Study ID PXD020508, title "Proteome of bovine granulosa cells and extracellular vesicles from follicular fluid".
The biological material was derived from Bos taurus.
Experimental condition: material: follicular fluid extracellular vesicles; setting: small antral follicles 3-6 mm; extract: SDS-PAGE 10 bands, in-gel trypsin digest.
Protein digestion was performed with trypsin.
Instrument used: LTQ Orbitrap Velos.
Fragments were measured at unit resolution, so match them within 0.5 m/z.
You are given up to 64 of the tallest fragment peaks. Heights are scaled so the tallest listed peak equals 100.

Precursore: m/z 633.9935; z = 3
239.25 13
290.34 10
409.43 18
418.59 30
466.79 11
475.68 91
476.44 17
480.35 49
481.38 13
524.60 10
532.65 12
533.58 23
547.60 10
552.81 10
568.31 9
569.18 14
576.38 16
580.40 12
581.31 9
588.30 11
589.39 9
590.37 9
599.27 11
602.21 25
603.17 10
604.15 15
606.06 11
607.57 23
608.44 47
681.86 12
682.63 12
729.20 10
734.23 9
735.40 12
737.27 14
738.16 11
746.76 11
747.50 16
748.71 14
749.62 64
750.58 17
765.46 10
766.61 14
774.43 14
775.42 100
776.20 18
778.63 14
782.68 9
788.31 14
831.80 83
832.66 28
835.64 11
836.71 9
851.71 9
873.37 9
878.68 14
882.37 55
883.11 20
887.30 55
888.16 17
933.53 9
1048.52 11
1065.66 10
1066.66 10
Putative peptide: HTLGENIADNGGLKAAYR
Posterior probability: 99%
Mods: none; Chemical formula: C81H130N26O27; Precursor error: -0.6 ppm; Intensity explained: 35%; Backbone bonds with an ion: 8 of 17; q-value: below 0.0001; Stretches of unproven order: L3-I7, A8-D9, G12-L13, A15-R18
Interpreted peaks:
480.35,y4
608.44,y5
778.63,y7
835.64,y8
475.68,y9^2
831.80,y16^2
882.37,y17^2
239.25,b2
765.46,b7
1065.66,b10
747.50,b7-H2O
409.43,y3 or b4
590.37,b12^2 or y5-H2O
746.76,y14^2 or b15^2
481.38,y4 iso1